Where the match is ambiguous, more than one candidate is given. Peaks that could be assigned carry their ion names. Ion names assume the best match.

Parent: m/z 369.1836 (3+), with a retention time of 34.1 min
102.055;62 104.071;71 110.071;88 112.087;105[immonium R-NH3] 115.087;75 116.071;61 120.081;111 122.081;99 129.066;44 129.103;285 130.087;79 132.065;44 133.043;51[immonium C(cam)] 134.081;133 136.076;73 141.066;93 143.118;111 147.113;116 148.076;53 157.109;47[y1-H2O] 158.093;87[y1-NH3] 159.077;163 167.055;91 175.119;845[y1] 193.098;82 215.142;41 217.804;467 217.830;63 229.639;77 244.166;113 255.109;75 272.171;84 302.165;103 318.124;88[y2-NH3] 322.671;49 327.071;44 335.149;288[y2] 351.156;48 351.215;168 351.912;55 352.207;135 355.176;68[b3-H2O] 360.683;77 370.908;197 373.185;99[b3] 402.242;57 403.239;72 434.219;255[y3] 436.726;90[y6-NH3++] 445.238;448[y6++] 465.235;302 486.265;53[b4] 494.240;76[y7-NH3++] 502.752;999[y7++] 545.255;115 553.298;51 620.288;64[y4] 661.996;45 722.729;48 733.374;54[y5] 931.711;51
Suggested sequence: TDRLE(+57.02)VC(+57.02)R
Conf.: fairly high
Mods: carbamidomethylation on E5 and carbamidomethylation on C7 | Theoretical neutral mass: 1104.5346 Da | Share of listed intensity explained: 45% | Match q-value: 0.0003 | Protein's organism: Homo sapiens | Observed mass: 1104.529 Da | Order taken from the database: none

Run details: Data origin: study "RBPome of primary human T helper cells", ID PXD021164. The sample was taken from Homo sapiens. Protein cleavage by trypsin. Recorded with HCD fragmentation (instrument: Q Exactive HF).